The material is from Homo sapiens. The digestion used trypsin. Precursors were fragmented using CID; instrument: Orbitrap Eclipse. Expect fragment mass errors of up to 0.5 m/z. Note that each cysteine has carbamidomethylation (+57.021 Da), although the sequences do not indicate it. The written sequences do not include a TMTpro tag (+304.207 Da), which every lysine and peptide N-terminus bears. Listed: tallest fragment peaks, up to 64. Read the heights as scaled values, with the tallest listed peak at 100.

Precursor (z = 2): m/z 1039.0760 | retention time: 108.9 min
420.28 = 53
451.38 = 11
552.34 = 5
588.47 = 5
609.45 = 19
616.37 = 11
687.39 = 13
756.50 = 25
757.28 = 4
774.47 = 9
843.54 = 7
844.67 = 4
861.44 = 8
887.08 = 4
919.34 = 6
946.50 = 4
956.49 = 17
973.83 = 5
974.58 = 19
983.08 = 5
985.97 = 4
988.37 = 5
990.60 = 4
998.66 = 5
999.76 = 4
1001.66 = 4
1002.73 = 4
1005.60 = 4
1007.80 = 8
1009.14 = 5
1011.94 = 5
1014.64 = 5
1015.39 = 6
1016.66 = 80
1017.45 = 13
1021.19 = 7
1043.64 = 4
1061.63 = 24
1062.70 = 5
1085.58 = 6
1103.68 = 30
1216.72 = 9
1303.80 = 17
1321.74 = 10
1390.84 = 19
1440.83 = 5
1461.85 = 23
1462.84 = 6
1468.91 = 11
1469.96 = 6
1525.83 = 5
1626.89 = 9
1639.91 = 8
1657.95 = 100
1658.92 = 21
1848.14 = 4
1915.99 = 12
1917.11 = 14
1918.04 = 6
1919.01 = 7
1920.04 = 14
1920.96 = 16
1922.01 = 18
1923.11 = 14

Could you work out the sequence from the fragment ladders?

A neutral mass of 2076.137 Da follows from the precursor at m/z 1039.0760 with charge 2+.

y series (read from the C-terminus; start 19.018, water plus a proton):
y1 451.38: +432.36 = K(+304.21)
y3 609.45: +158.07 = a gap consistent with A + S, or G + T
y 1016.66: +407.21 = residues left unassigned
y 1103.68: +87.02 = S
y 1216.72: +113.04 = L/I
y 1303.80: +87.08 = S
y 1390.84: +87.04 = S
y 1461.85: +71.01 = A
y 1657.95: +196.10 = a gap consistent with P + V
What remains between the final y ion and the whole peptide (MH+)? 419.19 = D with the terminal +304.21

b ladder, read from the N-terminal end, beginning with a proton (1.007):
b1 420.28: +419.27 = D with the terminal +304.21
b3 616.37: +196.09 = a gap consistent with P + V
b4 687.39: +71.02 = A
b5 774.47: +87.08 = S
b6 861.44: +86.97 = S
b7 974.58: +113.14 = L/I
b8 1061.63: +87.05 = S
b10 1321.74: +260.11 = a gap consistent with E + M, or F + L/I, or L/I + M(+15.99), or P + Y
b11 1468.91: +147.17 = F
b12 1525.83: +56.92 = G
b13 1626.89: +101.06 = T
Last b ion to whole peptide (MH+, less water): 432.24 = K(+304.21)

Putting the steps together: D<196.09>ASSLS<260.11>FGTK. This is not a full sequence. I and L are not distinguished.

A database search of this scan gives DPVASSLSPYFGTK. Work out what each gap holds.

PV accounts for the 196.09 gap (calc. 196.121).
PY accounts for the 260.11 gap (calc. 260.116).
Total: 2076.139 Da calculated, 2076.137 Da from the precursor.

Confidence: near certain
Assigned peaks: b1 (420.28), y1 (451.38), a3 (588.47), y3 (609.45), b3 (616.37), b4 (687.39), y4 or b5-H2O (756.50), b5 (774.47), b6-H2O (843.54), b6-H2O 13C (844.67), b6 (861.44), b7-H2O (956.49), b7 (974.58), y6-H2O (998.66), y6-H2O 13C (999.76), y6 (1016.66), b8-H2O (1043.64), b8 (1061.63), b8 13C (1062.70), y7-H2O (1085.58), y7 (1103.68), y8 (1216.72), y9 (1303.80), b10 (1321.74), y10 (1390.84), a11 (1440.83), y11 (1461.85), y11 13C (1462.84), b11 (1468.91), b11 13C (1469.96), b12 (1525.83), b13 (1626.89), y13-H2O (1639.91), y13 (1657.95), y13 13C (1658.92)